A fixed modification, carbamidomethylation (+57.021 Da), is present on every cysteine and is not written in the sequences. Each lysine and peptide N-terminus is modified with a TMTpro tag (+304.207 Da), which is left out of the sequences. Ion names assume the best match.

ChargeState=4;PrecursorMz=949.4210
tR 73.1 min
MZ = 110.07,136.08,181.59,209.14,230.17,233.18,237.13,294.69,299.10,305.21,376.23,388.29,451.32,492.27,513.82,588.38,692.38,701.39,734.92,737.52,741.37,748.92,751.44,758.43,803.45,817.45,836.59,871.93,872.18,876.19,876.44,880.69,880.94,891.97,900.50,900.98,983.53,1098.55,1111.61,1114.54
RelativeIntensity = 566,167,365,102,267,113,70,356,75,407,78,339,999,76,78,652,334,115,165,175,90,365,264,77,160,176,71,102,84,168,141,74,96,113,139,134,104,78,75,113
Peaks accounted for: y1 +K 451.32; y2 +H 588.38; y2^2 294.69; y3 +Y 751.44; y3^2 376.23; b1 +K 737.52; b7^2 741.37; y5-98 983.53; y5-98^2 492.27; y6-98 1098.55; b4-98^2 513.82; b7-98^2 692.38; b8-98^2 748.92; b9-98^2 817.45; int HV-28 209.14; int HV 237.13; imm. H 110.07; imm. Y 136.08; whole tag 305.21
Top candidate: KYGS[Phospho]NENLHVNS[Phospho]DEENDS[Phospho]YYHK (confidence 85%)
Formula: C136[13C]21H238N35[15N]6O61P3
Theoretical neutral mass: 3793.6521 Da
Precursor mass error: +0.7 ppm
Cleavages seen: 5 of 21
Protein: Uncharacterized protein (PF3D7_0521000, Q8I3Q2)
Residues: 261-282
Order taken from the database: Y2-N7, L8-Y19

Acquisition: Sample origin: Plasmodium falciparum 3D7. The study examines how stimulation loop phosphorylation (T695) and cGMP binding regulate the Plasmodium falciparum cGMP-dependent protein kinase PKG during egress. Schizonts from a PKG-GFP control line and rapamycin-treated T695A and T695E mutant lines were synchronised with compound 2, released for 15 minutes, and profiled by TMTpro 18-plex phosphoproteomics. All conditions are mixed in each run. Conditions of this sample: strain: 3D7; material: schizonts; treatment: compound 2 for 2 h then washout for 15 min; extract: phosphopeptides (SMOAC TiO2 and Fe-NTA), high pH reversed-phase fraction; tmt mix: PKG-GFP control, pkg T695A and pkg T695E lines (rapamycin treated), 3 biological x 2 technical replicates; fraction: 4. The peptides come from proteins digested with trypsin. Acquisition: HCD on Orbitrap Eclipse.